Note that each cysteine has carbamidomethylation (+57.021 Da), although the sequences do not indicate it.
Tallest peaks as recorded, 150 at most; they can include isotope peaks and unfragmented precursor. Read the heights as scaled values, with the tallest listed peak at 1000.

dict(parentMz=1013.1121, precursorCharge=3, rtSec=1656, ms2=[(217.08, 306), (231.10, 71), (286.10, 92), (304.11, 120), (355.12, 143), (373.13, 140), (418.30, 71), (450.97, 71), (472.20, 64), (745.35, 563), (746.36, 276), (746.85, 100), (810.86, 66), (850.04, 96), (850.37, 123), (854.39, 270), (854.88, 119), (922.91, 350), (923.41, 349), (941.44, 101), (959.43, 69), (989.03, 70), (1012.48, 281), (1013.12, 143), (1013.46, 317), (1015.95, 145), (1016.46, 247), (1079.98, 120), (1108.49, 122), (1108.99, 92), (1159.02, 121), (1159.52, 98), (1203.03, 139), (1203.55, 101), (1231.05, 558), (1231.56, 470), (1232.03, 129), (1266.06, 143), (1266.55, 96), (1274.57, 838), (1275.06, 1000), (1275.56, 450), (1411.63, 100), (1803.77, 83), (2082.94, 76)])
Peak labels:
745.35: y8
810.86: y16^2
854.39: y17^2 +S
922.91: y18^2 +H
1015.95: y19^2 +W
1079.98: y20^2 +Q
1108.49: y21^2 +G
1159.02: y22^2 +T
1231.05: y24^2 +GS
1274.57: y25^2 +S
217.08: b2 +SE
304.11: b3 +S
1266.06: y25-NH3^2
286.10: b3-H2O
373.13: b4-H2O
472.20: b5-H2O
1013.12: parent^3
746.36: y8+i
923.41: y18^2+i
1013.46: parent^3+i
1016.46: y19^2+i
1108.99: y21^2+i
1159.52: y22^2+i
1231.56: y24^2+i
1266.55: y25-NH3^2+i
1275.06: y25^2+i
1275.56: y25^2+2i
First choice: SESSVSGSTGQWHSESGSFRPDSPGSGNAR, probability 90%
Theoretical neutral mass: 3036.3194 Da
Precursor mass error: -1.6 ppm
Measured neutral mass: 3036.314 Da
Residues the ladder does not order: S1-E2, S4-V5, G7-S8, E15-D22, S23-R30

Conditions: Sample from Homo sapiens. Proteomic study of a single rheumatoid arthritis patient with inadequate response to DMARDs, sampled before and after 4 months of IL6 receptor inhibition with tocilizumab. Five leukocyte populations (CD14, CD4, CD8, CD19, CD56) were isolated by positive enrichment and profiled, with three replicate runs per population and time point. The method of fragmentation was HCD.